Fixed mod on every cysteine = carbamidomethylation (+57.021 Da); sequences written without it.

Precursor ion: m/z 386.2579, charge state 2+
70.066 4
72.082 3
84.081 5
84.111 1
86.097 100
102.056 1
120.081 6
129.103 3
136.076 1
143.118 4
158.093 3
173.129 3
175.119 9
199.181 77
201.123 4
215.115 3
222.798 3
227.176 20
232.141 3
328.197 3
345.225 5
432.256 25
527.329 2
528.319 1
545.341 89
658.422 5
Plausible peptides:
  LILSLGR (prob. 0.99)
PTMs: none
Chemical formula: C35H66N10O9
Explained intensity: 92%
Backbone bonds with an ion: 6 of 6
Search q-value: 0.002
Measured neutral mass: 770.501 Da
Peaks accounted for: 86.097 is immonium L/I; 158.093 is y1-NH3; 173.129 is LS-CO internal; 175.119 is y1; 199.181 is a2; 201.123 is LS internal; 215.115 is y2-NH3; 227.176 is b2; 232.141 is y2; 328.197 is y3-NH3; 345.225 is y3; 432.256 is y4; 527.329 is y5-H2O; 528.319 is y5-NH3; 545.341 is y5; 658.422 is y6

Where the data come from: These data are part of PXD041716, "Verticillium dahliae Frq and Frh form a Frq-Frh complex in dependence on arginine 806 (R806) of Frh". Organism(s): Verticillium dahliae JR2. Mycelia grown 2 days in simulated xylem medium in light; GFP-trap pull-down; chloroform-methanol extraction; trypsin digestion with RapiGest; StageTip cleanup; LC-MS/MS on Q Exactive HF (HCD); MaxQuant/Perseus label-free analysis. Conditions of this sample: strain: JR2; material: mycelium; medium: simulated xylem medium; time: 2 days; extract: GFP pull-down eluate. The digest was prepared with trypsin. Mass spectrometer used: Q Exactive HF. Fragments with a clear isotope pattern were recalculated as singly charged ions.